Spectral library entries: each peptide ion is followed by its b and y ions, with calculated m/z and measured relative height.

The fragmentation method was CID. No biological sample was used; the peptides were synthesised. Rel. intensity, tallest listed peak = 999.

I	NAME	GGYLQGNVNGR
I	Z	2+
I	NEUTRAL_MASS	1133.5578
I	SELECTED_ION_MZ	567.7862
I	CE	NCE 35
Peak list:
175.119 / 10 <y(1)>
232.140 / 80 <y(2)>
278.114 / 260 <b(3)>
346.183 / 330 <y(3)>
372.691 / 30 <y(7)²⁺>
391.198 / 340 <b(4)>
429.233 / 220 <y(8)²⁺>
445.252 / 150 <y(4)>
510.765 / 120 <y(9)²⁺>
519.256 / 320 <b(5)>
539.275 / 20 <y(10)²⁺>
559.295 / 549 <y(5)>
576.278 / 20 <b(6)>
616.316 / 999 <y(6)>
690.321 / 70 <b(7)>
744.375 / 689 <y(7)>
789.389 / 110 <b(8)>
857.459 / 100 <y(8)>
903.432 / 60 <b(9)>
960.453 / 20 <b(10)>
//

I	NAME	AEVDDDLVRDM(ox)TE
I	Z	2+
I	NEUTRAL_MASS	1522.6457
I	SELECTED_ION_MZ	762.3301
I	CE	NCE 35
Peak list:
249.108 / 50 <y(2)>
300.155 / 40 <b(3)>
396.144 / 30 <y(3)>
415.182 / 30 <b(4)>
497.729 / 10 <y(8)²⁺>
511.170 / 100 <y(4)>
530.209 / 80 <b(5)>
564.762 / 20 <b(10)²⁺>
638.280 / 80 <b(11)²⁺>
645.236 / 110 <b(6)>
662.290 / 270 <y(11)²⁺>
667.272 / 999 <y(5)>
688.804 / 420 <b(12)²⁺>
726.812 / 110 <y(12)²⁺>
857.389 / 380 <b(8)>
879.424 / 100 <y(7)>
994.451 / 120 <y(8)>
1013.490 / 340 <b(9)>
1109.478 / 100 <y(9)>
1128.517 / 120 <b(10)>
1224.505 / 140 <y(10)>
1275.552 / 220 <b(11)>
1323.573 / 50 <y(11)>
1376.600 / 10 <b(12)>
//

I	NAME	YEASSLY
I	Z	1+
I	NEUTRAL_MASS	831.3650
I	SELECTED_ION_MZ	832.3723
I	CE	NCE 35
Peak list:
293.113 / 100 <b(2)>
295.165 / 20 <y(2)>
364.150 / 240 <b(3)>
382.197 / 30 <y(3)>
451.182 / 110 <b(4)>
469.229 / 50 <y(4)>
538.214 / 110 <b(5)>
540.266 / 110 <y(5)>
651.298 / 999 <b(6)>
669.309 / 20 <y(6)>
//

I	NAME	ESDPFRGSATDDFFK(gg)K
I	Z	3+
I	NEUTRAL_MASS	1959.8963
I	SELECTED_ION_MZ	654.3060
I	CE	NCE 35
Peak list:
217.082 / 50 <b(2)>
268.663 / 30 <y(3)²⁺>
332.109 / 130 <b(3)>
342.197 / 200 <y(4)²⁺>
366.669 / 20 <b(6)²⁺>
389.251 / 310 <y(2)>
399.711 / 160 <y(5)²⁺>
429.162 / 50 <b(4)>
438.696 / 10 <b(8)²⁺>
457.224 / 180 <y(6)²⁺>
474.215 / 120 <b(9)²⁺>
507.748 / 509 <y(7)²⁺>
524.738 / 120 <b(10)²⁺>
536.319 / 999 <y(3)>
576.230 / 90 <b(5)>
582.252 / 210 <b(11)²⁺>
586.783 / 40 <y(9)²⁺>
615.293 / 589 <y(10)²⁺>
639.765 / 130 <b(12)²⁺>
683.388 / 470 <y(4)>
693.344 / 90 <y(11)²⁺>
713.299 / 200 <b(13)²⁺>
732.331 / 50 <b(6)>
766.878 / 110 <y(12)²⁺>
786.834 / 50 <b(14)²⁺>
789.353 / 40 <b(7)>
798.414 / 500 <y(5)>
815.405 / 689 <y(13)²⁺>
872.918 / 599 <y(14)²⁺>
876.385 / 40 <b(8)>
907.903 / 170 <b(15)²⁺>
913.441 / 430 <y(6)>
916.434 / 70 <y(15)²⁺>
947.422 / 110 <b(9)>
1014.489 / 170 <y(7)>
1048.469 / 30 <b(10)>
1085.526 / 60 <y(8)>
1163.496 / 10 <b(11)>
1278.523 / 10 <b(12)>
//

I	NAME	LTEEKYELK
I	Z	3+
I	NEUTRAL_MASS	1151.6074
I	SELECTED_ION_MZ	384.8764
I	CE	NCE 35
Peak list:
215.139 / 110 <b(2)>
260.197 / 110 <y(2)>
276.655 / 20 <y(4)²⁺>
405.224 / 90 <y(6)²⁺>
447.216 / 40 <b(7)²⁺>
469.745 / 430 <y(7)²⁺>
503.758 / 10 <b(8)²⁺>
520.269 / 999 <y(8)²⁺>
552.303 / 30 <y(4)>
680.398 / 10 <y(5)>
//

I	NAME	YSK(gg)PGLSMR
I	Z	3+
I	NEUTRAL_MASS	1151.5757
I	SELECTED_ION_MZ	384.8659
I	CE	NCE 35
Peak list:
175.119 / 30 <y(1)>
197.099 / 80 <y(3)²⁺>
247.124 / 30 <b(3)²⁺>
251.103 / 50 <b(2)>
253.641 / 70 <y(4)²⁺>
295.650 / 60 <b(4)²⁺>
306.159 / 80 <y(2)>
324.161 / 20 <b(5)²⁺>
330.679 / 290 <y(6)²⁺>
393.191 / 410 <y(3)>
424.219 / 40 <b(7)²⁺>
451.747 / 180 <y(7)²⁺>
489.739 / 20 <b(8)²⁺>
493.241 / 80 <b(3)>
495.263 / 110 <y(8)²⁺>
506.276 / 999 <y(4)>
563.297 / 60 <y(5)>
647.315 / 30 <b(5)>
660.350 / 30 <y(6)>
760.399 / 30 <b(6)>
//